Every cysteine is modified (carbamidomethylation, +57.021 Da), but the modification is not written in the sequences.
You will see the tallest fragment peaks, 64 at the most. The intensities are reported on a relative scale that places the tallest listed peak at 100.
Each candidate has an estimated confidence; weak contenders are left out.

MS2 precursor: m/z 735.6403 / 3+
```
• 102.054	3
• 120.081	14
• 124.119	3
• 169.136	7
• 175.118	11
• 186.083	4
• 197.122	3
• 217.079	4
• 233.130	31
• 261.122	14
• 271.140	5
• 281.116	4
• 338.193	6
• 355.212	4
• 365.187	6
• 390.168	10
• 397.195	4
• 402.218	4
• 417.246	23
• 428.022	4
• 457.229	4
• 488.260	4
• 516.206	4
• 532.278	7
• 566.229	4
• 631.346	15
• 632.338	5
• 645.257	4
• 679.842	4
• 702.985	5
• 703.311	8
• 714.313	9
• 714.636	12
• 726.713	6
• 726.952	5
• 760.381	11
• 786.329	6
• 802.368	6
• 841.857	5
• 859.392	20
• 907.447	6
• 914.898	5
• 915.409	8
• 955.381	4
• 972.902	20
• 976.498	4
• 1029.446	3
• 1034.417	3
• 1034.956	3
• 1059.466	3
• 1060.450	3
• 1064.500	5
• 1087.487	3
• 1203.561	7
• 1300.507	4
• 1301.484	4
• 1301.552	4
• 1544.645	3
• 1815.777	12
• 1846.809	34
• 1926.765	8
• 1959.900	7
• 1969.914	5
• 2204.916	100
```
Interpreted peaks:
mz,ion
175.118,y_1 +R
417.246,y_3 +LE
532.278,y_4 +D
631.346,y_5 +V
760.381,y_6 +E
907.447,y_7 +F
786.329,y_12^2
1815.777,y_14 +DE
972.902,y_15^2 +E
1029.446,y_16^2 +L
261.122,b_2 +M(ox)L
390.168,b_3 +E
566.229,b_9^2
679.842,y_11-H3PO4^2
841.857,y_13-H2O^2
859.392,y_14-H3PO4^2
1846.809,y_15-H3PO4
1926.765,y_15-H2O
1959.900,y_16-H3PO4
233.130,a_2
702.985,p-H3PO4^3
457.229,EVDL internal
516.206,DEDR internal
102.054,imm E
120.081,imm F
Assignment: M(ox)LEDEDRPES(ph)FEVDLER
Assignment confidence: near certain
Close rivals: nothing close
Elemental formula: C88H138N23O39PS
Intensity explained: 49%
Cleavages seen: 11 of 16
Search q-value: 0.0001
Observed mass: 2203.899 Da
Order not fixed by the main ion series: D4-E5, D6-E9, L15-E16

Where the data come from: Phosphopeptide analysis by LC-MS/MS on a TripleTOF 5600; identification with Mascot and label-free quantification with Skyline. Sample details: organism: Physcomitrella patens. Digestion of the proteins employed trypsin. The spectra were recorded on TripleTOF 5600.